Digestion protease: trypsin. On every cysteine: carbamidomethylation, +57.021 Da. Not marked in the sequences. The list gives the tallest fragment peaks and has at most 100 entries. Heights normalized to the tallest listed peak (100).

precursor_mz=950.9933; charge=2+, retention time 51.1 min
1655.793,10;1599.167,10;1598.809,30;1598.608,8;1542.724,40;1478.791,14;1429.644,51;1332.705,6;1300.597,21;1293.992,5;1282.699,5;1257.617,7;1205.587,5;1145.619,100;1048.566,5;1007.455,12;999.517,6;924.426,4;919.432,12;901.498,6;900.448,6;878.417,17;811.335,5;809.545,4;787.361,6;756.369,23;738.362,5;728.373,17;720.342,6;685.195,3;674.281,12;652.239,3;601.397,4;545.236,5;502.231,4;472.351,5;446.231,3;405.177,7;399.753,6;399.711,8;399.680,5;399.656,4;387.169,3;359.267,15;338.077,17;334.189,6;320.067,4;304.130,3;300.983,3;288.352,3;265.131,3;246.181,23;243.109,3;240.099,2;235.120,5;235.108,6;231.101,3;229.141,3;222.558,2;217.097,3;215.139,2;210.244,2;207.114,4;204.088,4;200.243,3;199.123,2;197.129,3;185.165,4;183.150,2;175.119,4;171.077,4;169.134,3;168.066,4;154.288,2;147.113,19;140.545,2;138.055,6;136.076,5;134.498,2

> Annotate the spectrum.
y1 +K at 147.113; y2 +V at 246.181; y3 +L at 359.267; y4 +I at 472.351; y5 +E at 601.397; y8 +AND at 901.498; y9 +F at 1048.566; y10 +P at 1145.619; y13 +PVH at 1478.791; b2 +FS at 235.108; b7 at 756.369; b12 at 1300.597; b13 +E at 1429.644; b14 +I at 1542.724; b15 +L at 1655.793; b2-H2O at 217.097; b3-H2O at 304.130; b4-H2O at 405.177; b5-H2O at 502.231; b7-H2O at 738.362; a2 at 207.114; a7 at 728.373; int(PV-CO) at 169.134; int(PV) at 197.129; int(HP) at 235.120; int(PVH) at 334.189; int(PFAND) at 545.236; int(PFANDE) at 674.281

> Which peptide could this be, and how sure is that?
FSSTPVHPFANDEILVK
Conf.: near certain

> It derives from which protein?
Enoyl-[acyl-carrier-protein] reductase, mitochondrial (A0A5K4FAG4), residues 39 to 55 (not unique: other genes encoding it, 1).

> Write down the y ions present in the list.
y1, y2, y3, y4, y5, y8, y9, y10 and y13.

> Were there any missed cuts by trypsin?
No missed sites.